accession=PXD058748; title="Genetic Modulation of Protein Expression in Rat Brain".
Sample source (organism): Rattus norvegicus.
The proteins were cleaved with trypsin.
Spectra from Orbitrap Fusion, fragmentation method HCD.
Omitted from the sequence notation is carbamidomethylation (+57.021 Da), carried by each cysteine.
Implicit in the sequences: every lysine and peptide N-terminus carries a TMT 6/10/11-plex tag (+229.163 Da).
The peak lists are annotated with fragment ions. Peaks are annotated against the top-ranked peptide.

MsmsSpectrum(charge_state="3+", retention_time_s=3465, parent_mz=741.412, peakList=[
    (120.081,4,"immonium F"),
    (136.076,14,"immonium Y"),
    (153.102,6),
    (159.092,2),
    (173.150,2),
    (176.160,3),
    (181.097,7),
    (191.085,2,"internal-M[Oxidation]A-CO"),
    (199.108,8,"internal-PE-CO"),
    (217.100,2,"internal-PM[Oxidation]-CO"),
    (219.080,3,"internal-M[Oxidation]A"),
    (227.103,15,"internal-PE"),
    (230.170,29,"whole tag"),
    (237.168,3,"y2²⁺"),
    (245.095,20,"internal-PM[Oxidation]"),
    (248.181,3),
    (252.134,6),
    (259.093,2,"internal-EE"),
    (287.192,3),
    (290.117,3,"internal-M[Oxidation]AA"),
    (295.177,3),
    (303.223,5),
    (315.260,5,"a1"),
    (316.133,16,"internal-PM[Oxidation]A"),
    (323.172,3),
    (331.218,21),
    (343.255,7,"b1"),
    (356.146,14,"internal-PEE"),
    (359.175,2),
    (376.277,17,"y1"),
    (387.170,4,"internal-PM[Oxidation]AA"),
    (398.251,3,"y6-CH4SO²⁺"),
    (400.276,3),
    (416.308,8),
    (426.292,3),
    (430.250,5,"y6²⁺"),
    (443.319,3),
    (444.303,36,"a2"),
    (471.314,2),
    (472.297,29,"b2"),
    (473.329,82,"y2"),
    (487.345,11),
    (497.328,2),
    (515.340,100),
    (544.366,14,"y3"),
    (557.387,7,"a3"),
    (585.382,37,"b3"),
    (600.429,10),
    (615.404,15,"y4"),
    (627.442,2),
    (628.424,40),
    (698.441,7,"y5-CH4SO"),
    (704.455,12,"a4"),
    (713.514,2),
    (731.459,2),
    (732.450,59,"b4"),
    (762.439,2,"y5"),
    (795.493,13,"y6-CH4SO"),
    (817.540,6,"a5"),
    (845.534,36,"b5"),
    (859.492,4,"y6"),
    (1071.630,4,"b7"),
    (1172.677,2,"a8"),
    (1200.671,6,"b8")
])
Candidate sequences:
- LELFLPEEYPM[Oxidation]AAPK (99%)
Molecular formula: C99[13C]8H166N18[15N]2O28S
Theoretical neutral mass: 2221.2110 Da
Intensity explained: 68%
Bond coverage: 13 of 14
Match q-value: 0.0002
Measured neutral mass: 2221.214 Da